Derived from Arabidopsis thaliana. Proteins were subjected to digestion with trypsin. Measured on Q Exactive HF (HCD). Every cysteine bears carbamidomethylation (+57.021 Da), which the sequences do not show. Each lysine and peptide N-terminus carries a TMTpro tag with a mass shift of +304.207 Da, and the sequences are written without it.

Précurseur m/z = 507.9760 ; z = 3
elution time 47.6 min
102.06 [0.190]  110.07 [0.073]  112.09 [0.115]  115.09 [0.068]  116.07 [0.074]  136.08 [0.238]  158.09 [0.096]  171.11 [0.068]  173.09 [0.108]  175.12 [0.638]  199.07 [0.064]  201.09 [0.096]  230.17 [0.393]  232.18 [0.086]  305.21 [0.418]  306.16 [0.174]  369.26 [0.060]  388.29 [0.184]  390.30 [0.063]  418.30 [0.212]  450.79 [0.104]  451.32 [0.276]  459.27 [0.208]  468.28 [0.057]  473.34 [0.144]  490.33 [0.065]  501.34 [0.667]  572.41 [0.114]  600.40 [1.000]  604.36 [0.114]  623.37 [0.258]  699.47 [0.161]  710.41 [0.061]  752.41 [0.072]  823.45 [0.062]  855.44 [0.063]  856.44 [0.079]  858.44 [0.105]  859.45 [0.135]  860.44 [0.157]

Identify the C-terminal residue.
The residue is lysine (K).

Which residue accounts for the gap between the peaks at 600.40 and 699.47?
The separation is 99.07, consistent with valine (V) at residue mass 99.07.

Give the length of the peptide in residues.
It has 9 residues.

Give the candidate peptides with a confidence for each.
PVVVAEDGK
How sure: near certain, 99%
Competing matches: n/a

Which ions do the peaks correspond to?
451.32 = y(1)+ +K; 623.37 = y(3)+ +DG; 752.41 = y(4)+ +E; 823.45 = y(5)+ +A; 501.34 = b(2)+ +PV; 600.40 = b(3)+ +V; 699.47 = b(4)+ +V; 490.33 = y(2)-H2O+; 473.34 = a(2)+; 572.41 = a(3)+; 102.06 = imm. E; 305.21 = whole tag

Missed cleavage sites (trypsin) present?
Count: 0.

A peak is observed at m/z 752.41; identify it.
The ion observed at m/z 752.41 is y(4)+. It represents the last 4 residues (EDGK), charge 1+.

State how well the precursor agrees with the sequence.
The error is +0.2 ppm, given a calculated m/z of 507.9759.